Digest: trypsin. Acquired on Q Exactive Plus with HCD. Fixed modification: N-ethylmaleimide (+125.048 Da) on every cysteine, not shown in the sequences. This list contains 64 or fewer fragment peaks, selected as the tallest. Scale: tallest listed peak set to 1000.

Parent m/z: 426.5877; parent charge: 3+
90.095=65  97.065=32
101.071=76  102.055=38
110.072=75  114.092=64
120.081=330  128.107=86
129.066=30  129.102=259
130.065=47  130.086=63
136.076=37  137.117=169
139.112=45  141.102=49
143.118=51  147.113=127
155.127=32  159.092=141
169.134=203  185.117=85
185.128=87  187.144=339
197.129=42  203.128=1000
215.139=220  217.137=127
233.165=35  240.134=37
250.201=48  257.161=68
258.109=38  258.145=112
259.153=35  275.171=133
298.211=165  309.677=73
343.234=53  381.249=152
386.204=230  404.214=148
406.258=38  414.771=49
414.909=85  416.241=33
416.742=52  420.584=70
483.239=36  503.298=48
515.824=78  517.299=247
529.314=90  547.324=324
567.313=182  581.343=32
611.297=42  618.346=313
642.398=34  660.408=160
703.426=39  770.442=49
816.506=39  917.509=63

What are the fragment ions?
y1 +K	147.113
y2 +Q	275.171
y3 +E	404.214
y4 +L	517.299
y4^2	259.153
y5 +T	618.346
y5^2	309.677
b3 +KTI	343.234
b5 +FG	547.324
b6 +L	660.408
y1-18	129.102
y1-17	130.086
y2-18	257.161
y2-17	258.145
y3-18	386.204
y7-18	770.442
y8-18	917.509
b5-18	529.314
b6-18	642.398
parent-18^3	420.584
Imm-Q	101.071
Imm-E	102.055
Imm-F	120.081

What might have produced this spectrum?
KTIFGLTLEQK
Assignment confidence: almost certain, 99%
Other possibilities: none found

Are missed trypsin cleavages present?
Cleavage did not occur after K1; the total is 1.

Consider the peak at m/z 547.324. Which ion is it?
The signal at m/z 547.324 corresponds to b5, namely the first 5 residues (KTIFG), charge 1+.

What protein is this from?
Bifunctional purine biosynthesis protein ATIC (BEST:GH11240, Q9VC18), residues 377 to 387 (not unique: other genes encoding it, 1).

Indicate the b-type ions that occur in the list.
b3, b5 and b6.